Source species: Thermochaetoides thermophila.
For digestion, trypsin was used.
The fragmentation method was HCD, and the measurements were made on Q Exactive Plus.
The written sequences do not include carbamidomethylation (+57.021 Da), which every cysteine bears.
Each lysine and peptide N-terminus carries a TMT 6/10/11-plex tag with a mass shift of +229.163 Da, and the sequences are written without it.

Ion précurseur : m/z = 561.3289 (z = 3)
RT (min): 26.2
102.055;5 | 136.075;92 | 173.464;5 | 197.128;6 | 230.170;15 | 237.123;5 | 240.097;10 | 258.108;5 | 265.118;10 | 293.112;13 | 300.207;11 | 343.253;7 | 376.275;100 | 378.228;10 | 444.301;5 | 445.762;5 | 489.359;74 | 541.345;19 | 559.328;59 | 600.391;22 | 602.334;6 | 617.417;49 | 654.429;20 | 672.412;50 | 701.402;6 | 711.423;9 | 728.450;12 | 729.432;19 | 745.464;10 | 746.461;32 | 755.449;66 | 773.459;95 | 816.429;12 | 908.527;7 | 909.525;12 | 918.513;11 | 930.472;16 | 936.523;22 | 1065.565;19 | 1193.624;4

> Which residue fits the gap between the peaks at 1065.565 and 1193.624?
Observed difference: 128.059. Matching residue: glutamine (Q). Residue mass: 128.059.

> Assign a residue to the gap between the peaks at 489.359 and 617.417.
Gap of 128.058 observed, consistent with residue mass 128.059 for glutamine (Q).

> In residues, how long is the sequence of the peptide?
Its length is 10 residues.

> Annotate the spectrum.
376.275	y1
489.359	y2
617.417	y3
746.461	y4
909.525	y5
343.253	b1
444.301	b2
559.328	b3
672.412	b4
773.459	b5
936.523	b6
1065.565	b7
1193.624	b8
600.391	y3-NH3
728.450	y4-H2O
729.432	y4-NH3
755.449	b5-H2O
918.513	b6-H2O
745.464	a5
908.527	a6
237.123	internal TY-CO
240.097	internal EQ-H2O
258.108	internal EQ
265.118	internal TY
293.112	internal YE
102.055	imm. E
136.075	imm. Y
230.170	whole tag

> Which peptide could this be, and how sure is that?
ITDLTYEQLK
P(correct): 0.99
Likely interfering peptide: VEGSVDNVIGLPVR, 3+, precursor 561.66. Ions: y5 541.345, b4 602.334, y6 654.429, b5 701.402, b6 816.429, b7 930.472